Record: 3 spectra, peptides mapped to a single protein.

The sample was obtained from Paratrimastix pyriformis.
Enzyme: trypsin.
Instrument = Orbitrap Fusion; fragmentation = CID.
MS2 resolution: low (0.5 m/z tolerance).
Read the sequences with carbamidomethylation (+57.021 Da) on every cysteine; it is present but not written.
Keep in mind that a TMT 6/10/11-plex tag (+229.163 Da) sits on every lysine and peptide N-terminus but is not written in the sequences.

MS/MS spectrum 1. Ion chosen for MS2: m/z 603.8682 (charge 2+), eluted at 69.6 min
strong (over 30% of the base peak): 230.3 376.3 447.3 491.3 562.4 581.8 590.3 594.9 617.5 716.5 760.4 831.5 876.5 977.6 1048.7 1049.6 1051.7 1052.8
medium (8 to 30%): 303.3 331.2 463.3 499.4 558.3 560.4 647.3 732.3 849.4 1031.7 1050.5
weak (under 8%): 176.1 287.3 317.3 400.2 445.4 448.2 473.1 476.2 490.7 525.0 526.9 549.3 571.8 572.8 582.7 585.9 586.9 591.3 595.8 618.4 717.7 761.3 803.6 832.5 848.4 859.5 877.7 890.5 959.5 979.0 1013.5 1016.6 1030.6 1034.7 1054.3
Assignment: TCVGLAK
ID confidence: 99%
Other possibilities: nothing close
Ions assigned:
303.3	a1+
331.2	b1+
376.3	y1+
447.3	y2+
448.2	y2+ isotope
463.3	a2+
491.3	b2+
560.4	y3+
562.4	a3+
590.3	b3+
591.3	b3+ isotope
594.9	prec-H2O++
617.5	y4+
618.4	y4+ isotope
647.3	b4+
716.5	y5+
760.4	b5+
761.3	b5+ isotope
831.5	b6+
832.5	b6+ isotope
859.5	y6-NH3+
876.5	y6+
877.7	y6+ isotope

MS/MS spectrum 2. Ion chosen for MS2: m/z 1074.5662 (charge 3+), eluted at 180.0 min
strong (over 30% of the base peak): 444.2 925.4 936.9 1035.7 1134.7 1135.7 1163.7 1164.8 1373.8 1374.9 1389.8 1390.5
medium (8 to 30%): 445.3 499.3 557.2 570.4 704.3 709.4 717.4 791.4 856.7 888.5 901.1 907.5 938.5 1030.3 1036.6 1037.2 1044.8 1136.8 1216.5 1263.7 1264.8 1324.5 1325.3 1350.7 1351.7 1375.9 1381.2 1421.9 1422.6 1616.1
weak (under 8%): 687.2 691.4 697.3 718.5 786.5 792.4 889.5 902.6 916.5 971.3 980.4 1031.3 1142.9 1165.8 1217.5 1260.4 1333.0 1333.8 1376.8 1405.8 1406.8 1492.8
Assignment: NLLFGNFQPLPTSAAASEPVFSFLPGDR
ID confidence: 99%
Other possibilities: nothing close
Ions assigned:
444.2	y4+
445.3	y4+ isotope
557.2	y5+
570.4	b3+
717.4	b4+
718.5	b4+ isotope
786.5	b12++
791.4	y7+
792.4	y7+ isotope
856.7	b14-H2O++
888.5	b6+
889.5	b6+ isotope
901.1	b15++
925.4	y18++
936.9	b16++
938.5	y8+
971.3	b17-H2O++
980.4	b17++
1030.3	y20++
1035.7	b7+ or b18-H2O++
1044.8	b18++
1134.7	y10+
1135.7	y10+ isotope
1142.9	b20++
1163.7	b8+
1164.8	b8+ isotope
1216.5	b21++
1263.7	y11+
1264.8	y11+ isotope
1324.5	b23-H2O++
1350.7	y12+
1351.7	y12+ isotope
1373.8	b10+
1389.8	b24++
1421.9	y13+
1492.8	y14+

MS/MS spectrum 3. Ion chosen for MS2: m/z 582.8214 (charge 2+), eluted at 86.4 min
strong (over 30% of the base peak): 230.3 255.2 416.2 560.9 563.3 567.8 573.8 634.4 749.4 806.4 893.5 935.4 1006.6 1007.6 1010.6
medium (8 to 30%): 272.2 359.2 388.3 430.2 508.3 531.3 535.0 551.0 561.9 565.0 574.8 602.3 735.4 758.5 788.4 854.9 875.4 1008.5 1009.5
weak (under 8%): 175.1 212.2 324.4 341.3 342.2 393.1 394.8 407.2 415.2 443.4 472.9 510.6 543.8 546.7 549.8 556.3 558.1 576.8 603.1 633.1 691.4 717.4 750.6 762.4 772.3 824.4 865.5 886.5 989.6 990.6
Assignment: WFATASPR
ID confidence: 99%
Other possibilities: nothing close
Ions assigned:
175.1	y1+
272.2	y2+
341.3	y3-H2O+
342.2	y3-NH3+
359.2	y3+
388.3	a1+
416.2	b1+
430.2	y4+
531.3	y5+
563.3	b2+
573.8	prec-H2O++
602.3	y6+
603.1	y6+ isotope
634.4	b3+
717.4	b4-H2O+
735.4	b4+
749.4	y7+
750.6	y7+ isotope
788.4	b5-H2O+
806.4	b5+
865.5	a6+
875.4	b6-H2O+
893.5	b6+
990.6	b7+

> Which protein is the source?
Uncharacterized protein (PAPYR_5575, A0ABQ8UHA3).

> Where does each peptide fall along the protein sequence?
TCVGLAK (144-150), WFATASPR (367-374), NLLFGNFQPLPTSAAASEPVFSFLPGDR (375-402).

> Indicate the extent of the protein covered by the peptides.
43 of 936 residues; coverage 5%.